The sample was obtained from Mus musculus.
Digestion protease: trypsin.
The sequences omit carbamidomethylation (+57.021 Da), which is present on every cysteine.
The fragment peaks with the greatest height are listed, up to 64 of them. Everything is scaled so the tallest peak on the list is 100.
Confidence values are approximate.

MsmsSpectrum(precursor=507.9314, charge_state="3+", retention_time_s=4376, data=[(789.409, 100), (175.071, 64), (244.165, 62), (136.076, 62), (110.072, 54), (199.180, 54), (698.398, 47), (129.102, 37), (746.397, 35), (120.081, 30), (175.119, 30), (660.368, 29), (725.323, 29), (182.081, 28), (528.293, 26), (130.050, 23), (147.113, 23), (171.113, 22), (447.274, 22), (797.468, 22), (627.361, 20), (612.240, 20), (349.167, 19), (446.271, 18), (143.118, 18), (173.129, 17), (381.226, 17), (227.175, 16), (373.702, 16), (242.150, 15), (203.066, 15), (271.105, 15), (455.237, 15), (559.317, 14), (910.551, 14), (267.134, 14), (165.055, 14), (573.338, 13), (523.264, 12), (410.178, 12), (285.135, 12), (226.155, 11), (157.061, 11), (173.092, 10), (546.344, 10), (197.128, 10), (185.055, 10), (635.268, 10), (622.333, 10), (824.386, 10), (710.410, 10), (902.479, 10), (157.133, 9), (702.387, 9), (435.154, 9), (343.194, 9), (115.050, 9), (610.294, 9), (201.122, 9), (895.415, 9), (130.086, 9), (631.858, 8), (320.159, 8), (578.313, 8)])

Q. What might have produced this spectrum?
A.
* DSGGSHALVAVFHPK, probability 99%

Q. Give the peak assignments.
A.
* 110.072 = Imm-H
* 115.050 = int. GG
* 120.081 = Imm-F
* 129.102 = y1-H2O
* 130.086 = y1-NH3
* 143.118 = int. VA-CO
* 147.113 = y1
* 171.113 = int. VA
* 175.071 = a2
* 185.055 = b2-H2O
* 203.066 = b2
* 226.155 = y2-H2O
* 244.165 = y2
* 271.105 = b6++
* 285.135 = int. FH
* 381.226 = y3
* 447.274 = y8-NH3++
* 455.237 = int. AVFH
* 528.293 = y4
* 612.240 = b7
* 627.361 = y5
* 631.858 = y12++
* 660.368 = y13++
* 698.398 = y6
* 725.323 = b8
* 797.468 = y7
* 824.386 = b9
* 895.415 = b10
* 910.551 = y8

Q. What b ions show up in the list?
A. b2, b6, b7, b8, b9 and b10.

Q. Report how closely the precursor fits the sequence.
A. Since the calculated m/z is 507.9318, the error works out to -0.8 ppm.